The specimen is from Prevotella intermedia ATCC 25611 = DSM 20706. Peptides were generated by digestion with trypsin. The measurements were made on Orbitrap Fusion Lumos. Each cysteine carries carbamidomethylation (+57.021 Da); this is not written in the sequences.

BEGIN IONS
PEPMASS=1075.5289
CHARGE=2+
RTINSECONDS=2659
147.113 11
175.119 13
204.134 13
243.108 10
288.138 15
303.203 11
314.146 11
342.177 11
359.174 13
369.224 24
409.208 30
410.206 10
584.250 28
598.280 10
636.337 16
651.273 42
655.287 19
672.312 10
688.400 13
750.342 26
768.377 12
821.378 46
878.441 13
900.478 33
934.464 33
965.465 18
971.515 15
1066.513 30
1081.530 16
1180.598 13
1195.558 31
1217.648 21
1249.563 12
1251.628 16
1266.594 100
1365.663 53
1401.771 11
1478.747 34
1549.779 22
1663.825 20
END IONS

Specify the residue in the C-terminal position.
Lysine, symbol K.

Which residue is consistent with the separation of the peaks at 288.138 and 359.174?
The spacing of 71.036 matches alanine (A), whose residue mass is 71.037.

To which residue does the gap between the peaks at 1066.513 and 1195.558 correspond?
Subtraction gives 129.045, which matches the residue mass of glutamate (E) (129.043).

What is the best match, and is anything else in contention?
VGMAQNALVAETSQNNIFDK
Match confidence: 0.99
Close rivals: n/a

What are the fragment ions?
1266.59 = y11, 1365.66 = y12, 1478.75 = y13, 1195.56 = y10, 409.21 = y3, 1066.51 = y9, 584.25 = b6-NH3, 1549.78 = y14, 1663.83 = y15, 655.29 = b7-NH3, 965.47 = y8, 636.34 = y5, 288.14 = b3, 359.17 = b4, 878.44 = y7, 1249.56 = y11-NH3, 314.15 = int(AQN), 147.11 = y1, 342.18 = int(NNI), 598.28 = y10^2, 243.11 = int(QN), 672.31 = b7

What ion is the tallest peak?
Peak at m/z 1266.594, assigned y11: the last 11 residues (AETSQNNIFDK), charge 1+.

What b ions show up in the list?
b3, b4 and b7.

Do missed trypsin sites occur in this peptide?
The peptide contains none.